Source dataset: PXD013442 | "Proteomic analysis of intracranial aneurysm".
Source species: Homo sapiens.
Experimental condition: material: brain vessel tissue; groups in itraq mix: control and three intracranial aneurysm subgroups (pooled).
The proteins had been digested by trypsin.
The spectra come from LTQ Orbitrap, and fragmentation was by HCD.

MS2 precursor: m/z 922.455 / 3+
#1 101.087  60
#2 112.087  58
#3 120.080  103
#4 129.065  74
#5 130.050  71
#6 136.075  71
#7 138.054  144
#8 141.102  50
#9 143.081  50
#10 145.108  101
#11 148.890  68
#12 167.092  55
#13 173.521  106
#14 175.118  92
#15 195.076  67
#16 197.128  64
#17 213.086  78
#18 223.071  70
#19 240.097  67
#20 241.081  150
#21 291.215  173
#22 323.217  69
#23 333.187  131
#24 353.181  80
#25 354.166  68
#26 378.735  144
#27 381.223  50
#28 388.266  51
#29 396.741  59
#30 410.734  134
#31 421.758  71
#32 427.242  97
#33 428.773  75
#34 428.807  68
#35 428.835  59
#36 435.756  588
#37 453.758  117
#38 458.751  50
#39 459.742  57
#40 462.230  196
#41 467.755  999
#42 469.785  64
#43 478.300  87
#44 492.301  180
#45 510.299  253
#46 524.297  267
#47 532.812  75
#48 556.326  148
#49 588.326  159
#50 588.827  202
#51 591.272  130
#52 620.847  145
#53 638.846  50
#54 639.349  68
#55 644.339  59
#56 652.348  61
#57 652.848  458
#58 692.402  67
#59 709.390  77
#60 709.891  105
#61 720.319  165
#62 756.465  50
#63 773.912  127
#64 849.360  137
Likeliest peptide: [iTRAQ4plex]-K[iTRAQ4plex]M[Oxidation]QQNIQELEEQLEEEESAR
ID confidence: high, 99%
Mods: an iTRAQ 4-plex tag on the N-terminus, an iTRAQ 4-plex tag on K1 and oxidation on M2; Formula: C108[13C]6H189N31[15N]2O44S; Monoisotopic mass: 2764.3429 Da; Share of listed intensity explained: 47%; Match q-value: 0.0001; Protein: Myosin-9 (MYH9, P35579); Protein's organism: Homo sapiens; Order not shown by the fragments: K1-Q3, E11-L13, S18-A19
Fragment annotation: 467.755 b(5)++, 652.848 b(8)++, 524.297 b(6)++, 588.827 b(7)++ isotope, 462.230 y(4)+, 720.319 y(6)+, 588.326 b(7)++, 849.360 y(7)+, 410.734 b(4)++, 333.187 y(3)+, 591.272 y(5)+, 773.912 b(10)++, 709.891 b(9)++ isotope, 145.108 intact tag, 175.118 y(1)+, 709.390 b(9)++, 692.402 b(3)+, 644.339 b(8)-NH3++, 112.087 imm. R-NH3, 458.751 b(5)-H2O++, 756.465 b(4)-CH4SO+